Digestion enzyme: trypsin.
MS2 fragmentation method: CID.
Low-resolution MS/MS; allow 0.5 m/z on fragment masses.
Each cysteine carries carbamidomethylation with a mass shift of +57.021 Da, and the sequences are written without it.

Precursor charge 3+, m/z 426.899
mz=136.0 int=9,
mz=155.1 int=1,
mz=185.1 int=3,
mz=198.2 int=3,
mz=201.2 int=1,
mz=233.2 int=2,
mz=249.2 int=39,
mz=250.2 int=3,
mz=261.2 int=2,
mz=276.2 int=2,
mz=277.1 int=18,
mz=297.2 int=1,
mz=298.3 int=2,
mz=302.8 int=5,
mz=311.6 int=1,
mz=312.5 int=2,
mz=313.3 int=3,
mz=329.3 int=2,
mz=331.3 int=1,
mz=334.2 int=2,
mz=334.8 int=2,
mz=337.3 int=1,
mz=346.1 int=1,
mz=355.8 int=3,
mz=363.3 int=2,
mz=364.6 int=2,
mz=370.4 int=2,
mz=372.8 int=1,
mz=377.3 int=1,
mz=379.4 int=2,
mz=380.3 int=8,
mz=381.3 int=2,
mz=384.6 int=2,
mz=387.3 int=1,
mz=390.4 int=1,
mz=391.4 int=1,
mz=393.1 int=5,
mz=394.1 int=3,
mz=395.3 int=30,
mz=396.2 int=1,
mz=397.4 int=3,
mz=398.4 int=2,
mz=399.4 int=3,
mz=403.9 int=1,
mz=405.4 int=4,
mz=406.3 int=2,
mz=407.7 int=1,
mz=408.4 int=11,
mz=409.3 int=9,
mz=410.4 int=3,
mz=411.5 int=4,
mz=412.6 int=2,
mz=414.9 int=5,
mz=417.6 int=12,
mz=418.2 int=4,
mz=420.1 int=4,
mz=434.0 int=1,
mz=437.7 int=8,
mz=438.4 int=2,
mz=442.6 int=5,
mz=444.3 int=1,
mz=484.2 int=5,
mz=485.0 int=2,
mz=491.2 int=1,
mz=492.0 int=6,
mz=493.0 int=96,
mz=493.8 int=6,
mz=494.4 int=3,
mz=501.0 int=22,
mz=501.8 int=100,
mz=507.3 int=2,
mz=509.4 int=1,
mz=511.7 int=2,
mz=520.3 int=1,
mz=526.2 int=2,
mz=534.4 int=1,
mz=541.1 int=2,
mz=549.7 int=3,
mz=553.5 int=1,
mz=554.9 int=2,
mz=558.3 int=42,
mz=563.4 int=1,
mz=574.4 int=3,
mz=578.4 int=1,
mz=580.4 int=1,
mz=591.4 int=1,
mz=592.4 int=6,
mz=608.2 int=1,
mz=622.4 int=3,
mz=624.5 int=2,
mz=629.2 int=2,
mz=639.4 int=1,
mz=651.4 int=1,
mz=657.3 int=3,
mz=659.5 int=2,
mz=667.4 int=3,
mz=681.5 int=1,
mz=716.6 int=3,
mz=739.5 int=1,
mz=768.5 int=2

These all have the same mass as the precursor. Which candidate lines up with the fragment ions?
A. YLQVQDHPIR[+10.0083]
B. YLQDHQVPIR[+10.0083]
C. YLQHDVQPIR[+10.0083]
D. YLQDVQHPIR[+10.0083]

B

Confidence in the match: 0.99
Marked peaks:
185.1 y1
298.3 y2
395.3 y3
494.4 y4
622.4 y5
380.3 y6^2
437.7 y7^2
501.8 y8^2
558.3 y9^2
277.1 b2
657.3 b5
493.0 y8-H2O^2
249.2 a2
136.0 imm. Y
396.2 y3 iso1